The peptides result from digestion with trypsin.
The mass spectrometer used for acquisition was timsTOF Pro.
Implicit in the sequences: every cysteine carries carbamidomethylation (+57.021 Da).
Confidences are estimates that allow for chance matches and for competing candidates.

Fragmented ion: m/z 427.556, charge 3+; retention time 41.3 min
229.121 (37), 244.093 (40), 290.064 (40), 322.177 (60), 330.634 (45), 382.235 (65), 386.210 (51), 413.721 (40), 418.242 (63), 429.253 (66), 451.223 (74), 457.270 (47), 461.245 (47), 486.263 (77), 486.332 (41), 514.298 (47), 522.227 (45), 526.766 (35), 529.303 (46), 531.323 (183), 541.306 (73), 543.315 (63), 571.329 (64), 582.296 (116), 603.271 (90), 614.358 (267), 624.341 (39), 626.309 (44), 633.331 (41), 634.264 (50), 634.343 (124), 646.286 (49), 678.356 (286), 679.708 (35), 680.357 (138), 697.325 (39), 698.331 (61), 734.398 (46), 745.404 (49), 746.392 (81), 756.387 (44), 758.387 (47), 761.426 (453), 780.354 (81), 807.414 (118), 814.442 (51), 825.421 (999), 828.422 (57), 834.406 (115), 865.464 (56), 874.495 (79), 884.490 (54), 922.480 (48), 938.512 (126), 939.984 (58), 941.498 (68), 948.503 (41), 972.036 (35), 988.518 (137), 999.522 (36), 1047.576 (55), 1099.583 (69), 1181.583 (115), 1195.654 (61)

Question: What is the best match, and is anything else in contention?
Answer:
* VENIFM[Oxidation]LDRK: 0.99

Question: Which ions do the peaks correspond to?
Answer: y3 +DRK (418.242), y4 +L (531.323), y5 +M[Oxidation] (678.356), y6 +F (825.421), y7 +I (938.512), y9 +EN (1181.583), b2 +VE (229.121), y4-17 (514.298), y5-64 (614.358), y6-64 (761.426), y6-18 (807.414), y7-17^2 (461.245), y9-18^2 (582.296)